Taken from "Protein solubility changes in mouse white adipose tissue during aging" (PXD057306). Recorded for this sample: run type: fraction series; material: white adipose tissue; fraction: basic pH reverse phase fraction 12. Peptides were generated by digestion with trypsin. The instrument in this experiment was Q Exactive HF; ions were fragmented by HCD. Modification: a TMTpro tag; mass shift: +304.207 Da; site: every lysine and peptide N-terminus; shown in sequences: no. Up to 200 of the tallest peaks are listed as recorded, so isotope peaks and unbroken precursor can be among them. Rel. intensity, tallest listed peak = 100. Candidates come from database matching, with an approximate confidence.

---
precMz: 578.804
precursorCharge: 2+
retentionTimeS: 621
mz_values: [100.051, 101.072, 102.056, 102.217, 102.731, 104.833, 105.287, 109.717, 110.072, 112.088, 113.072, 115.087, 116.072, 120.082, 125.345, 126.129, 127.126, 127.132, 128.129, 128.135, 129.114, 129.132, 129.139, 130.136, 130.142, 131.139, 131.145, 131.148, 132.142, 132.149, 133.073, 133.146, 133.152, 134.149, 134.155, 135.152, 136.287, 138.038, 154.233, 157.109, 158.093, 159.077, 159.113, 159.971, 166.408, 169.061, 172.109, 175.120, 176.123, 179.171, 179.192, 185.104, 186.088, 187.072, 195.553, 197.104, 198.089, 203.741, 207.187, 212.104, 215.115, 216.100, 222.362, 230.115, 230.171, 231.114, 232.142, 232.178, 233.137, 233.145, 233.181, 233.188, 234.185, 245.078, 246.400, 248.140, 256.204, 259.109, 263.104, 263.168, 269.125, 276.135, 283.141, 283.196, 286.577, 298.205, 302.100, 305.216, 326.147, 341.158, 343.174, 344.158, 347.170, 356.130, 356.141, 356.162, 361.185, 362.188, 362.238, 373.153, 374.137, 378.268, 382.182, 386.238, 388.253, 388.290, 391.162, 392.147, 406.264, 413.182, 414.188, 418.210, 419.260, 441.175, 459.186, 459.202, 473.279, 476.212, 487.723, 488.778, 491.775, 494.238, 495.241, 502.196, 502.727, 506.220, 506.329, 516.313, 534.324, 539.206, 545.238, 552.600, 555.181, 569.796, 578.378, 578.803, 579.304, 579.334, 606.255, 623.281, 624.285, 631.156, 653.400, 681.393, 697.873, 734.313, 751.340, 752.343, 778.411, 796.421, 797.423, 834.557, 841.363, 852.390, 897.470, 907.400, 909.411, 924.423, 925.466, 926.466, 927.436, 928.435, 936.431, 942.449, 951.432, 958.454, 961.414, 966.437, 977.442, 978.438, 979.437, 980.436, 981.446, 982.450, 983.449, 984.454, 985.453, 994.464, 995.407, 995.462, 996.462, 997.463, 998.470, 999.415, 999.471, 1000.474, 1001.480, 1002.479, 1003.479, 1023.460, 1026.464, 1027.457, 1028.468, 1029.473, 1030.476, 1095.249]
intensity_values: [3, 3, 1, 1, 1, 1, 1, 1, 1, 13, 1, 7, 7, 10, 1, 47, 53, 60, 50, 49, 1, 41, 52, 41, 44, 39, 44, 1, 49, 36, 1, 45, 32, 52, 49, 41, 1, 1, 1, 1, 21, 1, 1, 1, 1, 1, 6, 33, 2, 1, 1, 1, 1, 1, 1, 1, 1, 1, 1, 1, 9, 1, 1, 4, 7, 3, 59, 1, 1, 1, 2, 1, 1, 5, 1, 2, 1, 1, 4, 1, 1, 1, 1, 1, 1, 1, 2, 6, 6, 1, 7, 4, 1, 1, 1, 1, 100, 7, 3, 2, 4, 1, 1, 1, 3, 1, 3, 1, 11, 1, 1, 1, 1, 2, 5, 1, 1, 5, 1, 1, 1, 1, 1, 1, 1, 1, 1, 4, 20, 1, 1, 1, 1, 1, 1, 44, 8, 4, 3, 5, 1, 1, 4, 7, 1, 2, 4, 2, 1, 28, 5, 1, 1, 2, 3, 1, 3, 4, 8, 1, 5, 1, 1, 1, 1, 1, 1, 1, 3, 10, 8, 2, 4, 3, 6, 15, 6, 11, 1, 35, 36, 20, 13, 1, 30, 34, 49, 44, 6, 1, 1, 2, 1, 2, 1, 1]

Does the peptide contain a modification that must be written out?
None.

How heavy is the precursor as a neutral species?
M = (m/z − 1.00728) × 2 = 1155.593 Da.

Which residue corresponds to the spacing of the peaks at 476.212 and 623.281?
The spacing comes out at 147.069. That corresponds to phenylalanine (F), residue mass 147.068.

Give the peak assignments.
101.072 (immonium Q), 102.056 (immonium E), 112.088 (immonium R-17), 120.082 (immonium F), 126.129 (reporter ion), 127.126 (reporter ion), 127.132 (reporter ion), 128.129 (reporter ion), 128.135 (reporter ion), 129.114 (immonium R), 129.132 (reporter ion), 129.139 (reporter ion), 130.136 (reporter ion), 130.142 (reporter ion), 131.139 (reporter ion), 131.145 (reporter ion), 131.148 (reporter ion), 132.142 (reporter ion), 132.149 (reporter ion), 133.146 (reporter ion), 133.152 (reporter ion), 134.149 (reporter ion), 134.155 (reporter ion), 135.152 (reporter ion), 157.109 (y1-18), 158.093 (y1-17), 159.077 (internal EG-28), 169.061 (internal EG-18), 175.120 (y1), 176.123 (y1 M+1), 187.072 (internal EG), 215.115 (y2-17), 232.142 (y2), 233.145 (y2 M+1), 245.078 (internal DE), 248.140 (internal QF-28), 263.104 (internal FD), 276.135 (internal QF), 302.100 (internal DEG), 305.216 (intact tag), 343.174 (y3-18), 344.158 (y3-17), 361.185 (y3), 362.188 (y3 M+1), 374.137 (internal FDE-18), 378.268 (a1), 391.162 (internal QFD), 392.147 (internal FDE), 406.264 (b1), 459.186 (y4-17), 476.212 (y4), 506.329 (a2), 516.313 (b2-18), 534.324 (b2), 569.796 (p-18^2), 578.803 (p^2), 579.304 (p^2 M+1), 606.255 (y5-17), 623.281 (y5), 624.285 (y5 M+1), 653.400 (a3), 681.393 (b3), 734.313 (y6-17), 751.340 (y6), 752.343 (y6 M+1), 778.411 (b4-18), 796.421 (b4), 797.423 (b4 M+1), 897.470 (a5), 925.466 (b5), 926.466 (b5 M+1)

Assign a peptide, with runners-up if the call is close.
TQFDEGR
How sure: secure, 99%